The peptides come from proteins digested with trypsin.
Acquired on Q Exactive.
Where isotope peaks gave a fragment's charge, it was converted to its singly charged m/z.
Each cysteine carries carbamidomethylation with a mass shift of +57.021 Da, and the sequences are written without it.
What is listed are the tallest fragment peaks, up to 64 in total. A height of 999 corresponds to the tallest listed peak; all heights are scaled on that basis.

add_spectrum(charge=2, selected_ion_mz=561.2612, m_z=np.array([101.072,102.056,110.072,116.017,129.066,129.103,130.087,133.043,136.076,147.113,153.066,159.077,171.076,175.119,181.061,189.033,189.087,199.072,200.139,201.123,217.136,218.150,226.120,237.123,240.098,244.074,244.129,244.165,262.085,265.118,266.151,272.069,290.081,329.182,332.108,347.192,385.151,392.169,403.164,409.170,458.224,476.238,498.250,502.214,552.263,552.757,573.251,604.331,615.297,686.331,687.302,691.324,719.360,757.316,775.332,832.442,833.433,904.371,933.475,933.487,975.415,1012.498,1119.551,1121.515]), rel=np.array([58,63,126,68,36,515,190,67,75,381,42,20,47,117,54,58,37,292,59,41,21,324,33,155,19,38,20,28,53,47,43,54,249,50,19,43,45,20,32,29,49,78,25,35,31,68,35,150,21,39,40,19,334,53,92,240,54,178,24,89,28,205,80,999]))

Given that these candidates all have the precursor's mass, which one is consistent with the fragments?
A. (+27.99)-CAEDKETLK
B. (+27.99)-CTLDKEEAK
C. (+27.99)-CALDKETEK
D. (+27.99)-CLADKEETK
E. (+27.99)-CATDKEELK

B, i.e. (+27.99)-CTLDKEEAK.

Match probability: 0.90
Interpreted peaks:
* 147.11 = y1 +K
* 218.15 = y2 +A
* 347.19 = y3 +E
* 476.24 = y4 +E
* 604.33 = y5 +K
* 719.36 = y6 +D
* 832.44 = y7 +L
* 933.49 = y8 +T
* 189.03 = b1 +(+27.99)-C
* 290.08 = b2 +T
* 403.16 = b3 +L
* 775.33 = b6 +DKE
* 904.37 = b7 +E
* 975.42 = b8 +A
* 129.10 = y1-H2O
* 130.09 = y1-NH3
* 200.14 = y2-H2O
* 201.12 = y2-NH3
* 329.18 = y3-H2O
* 458.22 = y4-H2O
* 272.07 = b2-H2O
* 385.15 = b3-H2O
* 757.32 = b6-H2O
* 262.09 = a2
* 552.26 = precursor-H2O++
* 552.76 = precursor-NH3++
* 1121.52 = precursor
* 244.13 = int DK
* 502.21 = int DKEE
* 102.06 = immonium E
* 133.04 = immonium C(cam)